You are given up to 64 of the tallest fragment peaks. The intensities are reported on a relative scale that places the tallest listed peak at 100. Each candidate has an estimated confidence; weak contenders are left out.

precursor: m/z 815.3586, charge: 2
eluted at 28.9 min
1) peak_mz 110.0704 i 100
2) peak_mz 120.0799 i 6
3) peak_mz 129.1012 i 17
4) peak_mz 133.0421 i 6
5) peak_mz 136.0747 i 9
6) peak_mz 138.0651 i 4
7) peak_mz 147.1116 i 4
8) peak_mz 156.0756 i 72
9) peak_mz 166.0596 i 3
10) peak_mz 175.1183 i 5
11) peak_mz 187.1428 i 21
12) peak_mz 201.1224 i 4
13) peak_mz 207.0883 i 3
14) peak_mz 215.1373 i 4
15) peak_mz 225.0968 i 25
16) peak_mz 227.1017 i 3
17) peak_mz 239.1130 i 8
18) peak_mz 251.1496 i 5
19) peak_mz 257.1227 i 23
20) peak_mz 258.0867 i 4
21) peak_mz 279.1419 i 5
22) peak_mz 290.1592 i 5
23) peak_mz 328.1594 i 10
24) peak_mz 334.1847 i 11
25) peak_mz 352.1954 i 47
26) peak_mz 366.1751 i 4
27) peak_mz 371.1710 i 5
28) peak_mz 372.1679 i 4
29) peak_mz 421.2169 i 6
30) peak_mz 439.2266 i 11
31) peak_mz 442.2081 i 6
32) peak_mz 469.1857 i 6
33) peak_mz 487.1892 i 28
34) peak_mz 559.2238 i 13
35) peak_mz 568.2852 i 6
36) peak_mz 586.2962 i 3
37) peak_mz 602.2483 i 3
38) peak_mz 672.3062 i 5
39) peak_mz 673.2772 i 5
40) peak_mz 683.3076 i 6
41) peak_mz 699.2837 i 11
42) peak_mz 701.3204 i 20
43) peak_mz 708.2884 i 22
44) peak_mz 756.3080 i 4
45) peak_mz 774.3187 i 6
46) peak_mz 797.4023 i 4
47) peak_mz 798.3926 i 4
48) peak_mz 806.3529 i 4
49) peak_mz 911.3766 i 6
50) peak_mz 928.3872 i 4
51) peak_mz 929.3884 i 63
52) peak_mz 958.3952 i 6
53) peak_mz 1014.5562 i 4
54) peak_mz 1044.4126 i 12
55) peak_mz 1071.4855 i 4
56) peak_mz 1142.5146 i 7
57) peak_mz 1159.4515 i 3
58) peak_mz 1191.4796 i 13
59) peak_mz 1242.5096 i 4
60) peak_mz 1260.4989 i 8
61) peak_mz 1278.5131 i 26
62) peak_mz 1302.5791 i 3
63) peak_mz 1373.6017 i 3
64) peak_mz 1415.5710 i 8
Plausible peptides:
- TIHSFDPC[+57.0215]LAC[+57.0215]ATH: 99%
Molecular formula: C69H104N20O22S2
Theoretical neutral mass: 1628.7075 Da
Error: -3.0 ppm
Explained intensity: 86%
Bonds covered: 11 of 13
Neutral mass: 1628.703 Da
Residues whose order the peaks leave open: T1-I2, P7-C8
What each peak is: 110.0704 is imm H; 120.0799 is imm F; 133.0421 is imm C(cam); 138.0651 is y1-H2O; 156.0756 is y1; 187.1428 is a2; 207.0883 is internal HS-H2O; 215.1373 is b2; 225.0968 is internal HS; 239.1130 is y2-H2O; 251.1496 is internal IH; 257.1227 is y2; 258.0867 is internal PC[+57.0215]; 328.1594 is y3; 334.1847 is b3-H2O; 352.1954 is b3; 371.1710 is internal PC[+57.0215]L; 421.2169 is b4-H2O; 439.2266 is b4; 442.2081 is internal PC[+57.0215]LA; 487.1892 is internal HSFD; 559.2238 is y5; 568.2852 is b5-H2O; 586.2962 is b5; 672.3062 is y6; 673.2772 is internal PC[+57.0215]LAC[+57.0215]A; 683.3076 is b6-H2O; 699.2837 is y12-H2O++; 701.3204 is b6; 708.2884 is y12++; 806.3529 is prec-H2O++; 911.3766 is y8-H2O; 929.3884 is y8; 958.3952 is b8; 1044.4126 is y9; 1071.4855 is b9; 1142.5146 is b10; 1191.4796 is y10; 1260.4989 is y11-H2O; 1278.5131 is y11; 1373.6017 is b12; 1415.5710 is y12

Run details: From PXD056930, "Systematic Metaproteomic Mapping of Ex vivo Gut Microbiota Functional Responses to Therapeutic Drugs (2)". Conditions of this sample: organism: human gut metagenome; material: feces (ex vivo cultured gut microbiota). Enzyme used for proteolysis: trypsin. Instrument: Orbitrap Exploris 480; fragmentation: HCD.